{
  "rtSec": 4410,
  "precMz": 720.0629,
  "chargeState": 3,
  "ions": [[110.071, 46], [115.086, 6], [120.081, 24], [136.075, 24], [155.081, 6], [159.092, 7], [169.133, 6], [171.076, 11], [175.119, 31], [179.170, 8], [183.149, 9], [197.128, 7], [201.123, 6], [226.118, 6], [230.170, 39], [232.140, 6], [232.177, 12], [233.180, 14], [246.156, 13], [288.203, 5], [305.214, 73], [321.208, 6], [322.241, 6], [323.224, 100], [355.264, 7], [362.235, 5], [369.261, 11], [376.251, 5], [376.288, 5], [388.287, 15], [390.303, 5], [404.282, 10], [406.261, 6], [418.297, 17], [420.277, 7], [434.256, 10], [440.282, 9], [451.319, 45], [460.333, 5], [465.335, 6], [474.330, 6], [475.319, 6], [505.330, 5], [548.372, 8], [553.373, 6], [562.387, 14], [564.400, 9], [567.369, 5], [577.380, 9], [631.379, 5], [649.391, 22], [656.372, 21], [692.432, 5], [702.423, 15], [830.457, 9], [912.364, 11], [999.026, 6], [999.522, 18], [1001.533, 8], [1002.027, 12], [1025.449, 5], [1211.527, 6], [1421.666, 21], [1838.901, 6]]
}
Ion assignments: 175.119 -> y1, 232.140 -> y2, 912.364 -> y8, 1025.449 -> y9, 1211.527 -> y10, 1421.666 -> y12, 369.261 -> b1²⁺, 474.330 -> b3²⁺, 567.369 -> b4²⁺, 159.092 -> immonium W, 305.214 -> whole tag
First choice: [TMTpro]-K[TMTpro]PIWLSQMSC[Carbamidomethyl]SGR, probability 90%
Theoretical neutral mass: 2157.1684 Da
Precursor error: -0.7 ppm
Matched intensity: 21%
Bonds covered: 6 of 12
Order not shown by the fragments: P2-I3, S6-S11

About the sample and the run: The specimen is from Homo sapiens. The proteins had been digested by trypsin. For these measurements the instrument was Orbitrap Exploris 480 and fragmentation was done by HCD.